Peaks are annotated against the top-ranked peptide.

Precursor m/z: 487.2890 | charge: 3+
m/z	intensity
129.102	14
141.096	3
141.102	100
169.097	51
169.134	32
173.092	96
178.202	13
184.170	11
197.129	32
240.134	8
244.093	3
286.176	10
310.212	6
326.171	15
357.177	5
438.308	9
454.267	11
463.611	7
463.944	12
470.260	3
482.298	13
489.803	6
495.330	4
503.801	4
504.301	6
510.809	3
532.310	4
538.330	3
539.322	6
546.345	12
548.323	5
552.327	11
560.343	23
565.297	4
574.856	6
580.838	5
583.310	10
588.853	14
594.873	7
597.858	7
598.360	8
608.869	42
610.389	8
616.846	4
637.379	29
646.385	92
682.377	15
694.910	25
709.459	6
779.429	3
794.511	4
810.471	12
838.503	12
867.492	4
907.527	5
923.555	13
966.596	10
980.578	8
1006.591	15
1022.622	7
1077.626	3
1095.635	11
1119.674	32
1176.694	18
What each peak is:
173.092 → y2 +GP
286.176 → y3 +I
482.298 → y5 +PV
610.389 → y6 +K
709.459 → y7 +V
838.503 → y8 +E
966.596 → y9 +K
1095.635 → y10 +E
548.323 → y10(2+)
597.858 → y11(2+) +V
646.385 → y12(2+) +P
694.910 → y13(2+) +P
463.611 → y13(3+)
169.097 → b2 +AP
1077.626 → y10-H2O
539.322 → y10-H2O(2+)
1176.694 → y11-H2O
588.853 → y11-H2O(2+)
637.379 → y12-H2O(2+)
141.102 → a2
169.134 → internal-PV-CO
197.129 → internal-PV
310.212 → internal-PVI
326.171 → internal-PVE
438.308 → internal-KPVI
454.267 → internal-PVEK
583.310 → internal-PVEKE
682.377 → internal-PVEKEV
463.944 → y13(3+) iso1
598.360 → y11(2+) iso1
Best match: APPVEKEVKPVIGP (99%)
Modified residues: none | Elemental formula: C68H114N16O19 | Theoretical neutral mass: 1458.8446 Da | Precursor mass error: +0.4 ppm | Share of listed intensity explained: 69% | Backbone bonds with an ion: 11 of 13 | Observed mass: 1458.845 Da

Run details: Derived from Physcomitrium patens. Conditions of this sample: material: gametophore; extract: endogenous peptides. These are peptides measured without any protease digest. Acquisition details: instrument Q Exactive HF, fragmentation HCD.